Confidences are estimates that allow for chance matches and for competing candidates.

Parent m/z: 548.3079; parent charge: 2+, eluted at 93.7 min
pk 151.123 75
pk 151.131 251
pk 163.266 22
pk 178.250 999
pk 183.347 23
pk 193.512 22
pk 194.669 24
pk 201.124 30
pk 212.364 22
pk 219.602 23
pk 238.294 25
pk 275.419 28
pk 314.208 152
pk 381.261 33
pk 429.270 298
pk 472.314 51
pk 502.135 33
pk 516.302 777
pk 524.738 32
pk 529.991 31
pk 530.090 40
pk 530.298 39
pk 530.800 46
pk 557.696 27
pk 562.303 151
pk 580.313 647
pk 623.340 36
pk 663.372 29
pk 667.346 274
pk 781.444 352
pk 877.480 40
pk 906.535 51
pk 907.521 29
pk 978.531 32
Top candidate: ALFTFSPLTV
Est. probability: 0.99
Alternatives: -
Mods: none | Calculated mass: 1094.6012 Da | Explained intensity: 51% | Protein match: Lysine-specific demethylase 9 (RSBN1, Q5VWQ0) | Protein positions: 169-178 | Organism: Homo sapiens | Residues whose order the peaks leave open: A1-T4, P7-L8
Annotated peaks:
y2-18 201.124
y3-18 314.208
y4 429.270
y5 516.302
b5-18 562.303
b5 580.313
y6 663.372
b6 667.346
b8 877.480
b9 978.531

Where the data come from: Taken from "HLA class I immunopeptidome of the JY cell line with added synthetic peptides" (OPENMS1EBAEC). The material is from Homo sapiens. Sample details: strain: JY cell line. The peptides were not produced by a protease digestion step. Acquired with CID fragmentation.